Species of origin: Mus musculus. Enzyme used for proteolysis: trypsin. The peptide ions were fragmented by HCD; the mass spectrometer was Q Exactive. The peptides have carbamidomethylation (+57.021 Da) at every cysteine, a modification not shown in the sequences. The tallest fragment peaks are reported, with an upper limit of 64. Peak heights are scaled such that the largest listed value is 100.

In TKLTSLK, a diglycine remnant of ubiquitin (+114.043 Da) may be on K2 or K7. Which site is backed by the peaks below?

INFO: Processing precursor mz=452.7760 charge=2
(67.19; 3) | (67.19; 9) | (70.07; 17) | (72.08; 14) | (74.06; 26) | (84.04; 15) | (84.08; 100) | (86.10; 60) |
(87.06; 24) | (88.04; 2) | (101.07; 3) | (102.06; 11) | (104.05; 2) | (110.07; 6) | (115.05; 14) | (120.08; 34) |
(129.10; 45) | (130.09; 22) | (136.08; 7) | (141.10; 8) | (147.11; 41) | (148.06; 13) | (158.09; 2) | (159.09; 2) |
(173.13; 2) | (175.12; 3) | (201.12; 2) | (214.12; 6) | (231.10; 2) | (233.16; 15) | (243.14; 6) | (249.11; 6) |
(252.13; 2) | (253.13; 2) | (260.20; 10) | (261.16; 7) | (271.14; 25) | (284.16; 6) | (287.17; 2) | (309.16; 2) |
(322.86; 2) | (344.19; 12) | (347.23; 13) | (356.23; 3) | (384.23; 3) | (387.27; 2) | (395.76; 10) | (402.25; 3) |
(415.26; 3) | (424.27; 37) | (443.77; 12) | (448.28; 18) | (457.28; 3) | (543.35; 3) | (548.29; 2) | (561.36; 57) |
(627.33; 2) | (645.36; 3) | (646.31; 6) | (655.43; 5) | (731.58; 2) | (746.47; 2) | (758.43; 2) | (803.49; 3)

The modification must be on K2, not on K7, to fit y1 at 147.11, y4 at 448.28 and y5 at 561.36. The site is K2, that is, TK[+114.0429]LTSLK.

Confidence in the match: very high
Labelled peaks:
74.06  a1
84.08  immonium K-NH3
86.10  immonium L/I
129.10  y1-H2O
130.09  y1-NH3
147.11  y1
260.20  y2
344.19  b2
347.23  y3
402.25  y6²⁺
443.77  precursor-H2O²⁺
448.28  y4
457.28  b3
543.35  y5-H2O
561.36  y5
645.36  b5
758.43  b6